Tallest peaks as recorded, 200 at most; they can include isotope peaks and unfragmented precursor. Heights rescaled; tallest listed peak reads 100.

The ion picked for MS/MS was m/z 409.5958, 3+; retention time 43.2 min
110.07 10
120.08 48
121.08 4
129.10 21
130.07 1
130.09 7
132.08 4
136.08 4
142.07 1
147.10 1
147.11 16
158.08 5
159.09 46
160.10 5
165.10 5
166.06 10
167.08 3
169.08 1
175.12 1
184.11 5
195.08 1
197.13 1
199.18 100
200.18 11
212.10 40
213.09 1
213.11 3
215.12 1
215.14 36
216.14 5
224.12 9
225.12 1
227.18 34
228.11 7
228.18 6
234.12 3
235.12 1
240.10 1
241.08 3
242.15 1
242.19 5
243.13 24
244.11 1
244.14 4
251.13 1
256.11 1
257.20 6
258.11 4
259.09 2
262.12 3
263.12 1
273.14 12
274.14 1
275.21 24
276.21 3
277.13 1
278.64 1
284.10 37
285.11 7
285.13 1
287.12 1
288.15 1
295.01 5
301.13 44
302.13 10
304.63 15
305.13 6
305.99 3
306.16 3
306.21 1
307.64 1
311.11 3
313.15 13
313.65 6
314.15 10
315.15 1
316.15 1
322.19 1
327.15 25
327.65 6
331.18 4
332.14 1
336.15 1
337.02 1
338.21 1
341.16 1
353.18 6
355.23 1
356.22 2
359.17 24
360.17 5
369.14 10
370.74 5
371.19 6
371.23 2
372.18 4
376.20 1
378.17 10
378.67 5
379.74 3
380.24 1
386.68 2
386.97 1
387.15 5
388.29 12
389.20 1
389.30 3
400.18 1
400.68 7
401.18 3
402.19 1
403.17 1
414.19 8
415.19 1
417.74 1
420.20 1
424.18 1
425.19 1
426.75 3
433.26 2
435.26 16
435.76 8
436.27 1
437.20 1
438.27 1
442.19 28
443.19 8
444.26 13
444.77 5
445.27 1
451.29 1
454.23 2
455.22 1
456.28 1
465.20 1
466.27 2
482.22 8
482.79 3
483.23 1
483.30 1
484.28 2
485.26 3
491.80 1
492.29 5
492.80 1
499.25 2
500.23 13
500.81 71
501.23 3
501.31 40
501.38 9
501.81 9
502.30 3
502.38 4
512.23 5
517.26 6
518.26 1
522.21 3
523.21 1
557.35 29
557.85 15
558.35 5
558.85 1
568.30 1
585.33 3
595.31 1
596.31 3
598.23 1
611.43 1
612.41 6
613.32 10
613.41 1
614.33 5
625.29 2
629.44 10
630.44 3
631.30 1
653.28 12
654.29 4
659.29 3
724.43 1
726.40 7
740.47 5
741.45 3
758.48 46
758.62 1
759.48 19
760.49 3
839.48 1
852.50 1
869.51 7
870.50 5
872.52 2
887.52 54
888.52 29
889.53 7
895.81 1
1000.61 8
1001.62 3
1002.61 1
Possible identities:
- ILLEEQLIKK | 99%
Modifications: none
Monoisotopic mass: 1225.7646 Da
Explained intensity: 55%
Bond coverage: 9 of 9
Observed mass: 1225.766 Da
Residues whose order the peaks leave open: none
Fragment annotation:
- 199.18: a2
- 500.81: y8++
- 887.52: y7
- 758.48: y6
- 501.31: y8++ M+1
- 215.14: LE-CO internal
- 227.18: b2
- 557.35: y9++
- 888.52: y7 M+1
- 275.21: y2
- 243.13: LE internal
- 129.10: y1-H2O
- 759.48: y6 M+1
- 147.11: y1
- 435.26: y7-H2O++
- 557.85: y9++ M+1
- 500.23: LEEQ internal
- 444.26: y7++
- 388.29: y3
- 200.18: a2 M+1
- 629.44: y5
- 501.81: y8++ M+2
- 501.38: y4
- 435.76: y7-H2O++ M+1
- 1000.61: y8
- 869.51: y7-H2O
- 130.09: y1-NH3
- 726.40: b6
- 889.53: y7 M+2
- 353.18: EQL-H2O internal
- 612.41: y5-NH3
- 257.20: y2-H2O
- 371.19: EQL internal
- 228.18: b2 M+1
- 444.77: y7++ M+1
- 740.47: y6-H2O
- 558.35: y9++ M+2
- 370.74: y6-H2O++
- 242.19: IK internal
- 216.14: LE-CO internal M+1
- 492.29: y8-NH3++
- 258.11: EQ internal
- 372.18: LEE internal
- 502.38: y4 M+1
- 244.14: LE internal M+1
- 1001.62: y8 M+1
- 741.45: y6-NH3
- 241.08: EE-H2O internal
- 389.30: y3 M+1
- 276.21: y2 M+1
- 485.26: LLEE internal
- 501.23: LEEQ internal M+1
- 630.44: y5 M+1
- 379.74: y6++
- 760.49: y6 M+2
- 356.22: LLE internal
- 259.09: EE internal
- 371.23: y6-NH3++
- 240.10: EQ-H2O internal
- 613.41: y5-NH3 M+1
- 491.80: y8-H2O++
- 355.23: QLI internal
- 225.12: LE-H2O internal
- 558.85: y9++ M+3
- 1002.61: y8 M+2
- 451.29: b4-H2O
- 492.80: y8-NH3++ M+1
- 242.15: QL internal
- 445.27: y7++ M+2
- 338.21: LLE-H2O internal
- 380.24: y6++ M+1

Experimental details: Taxonomy: Homo sapiens. Fragmentation technique: HCD.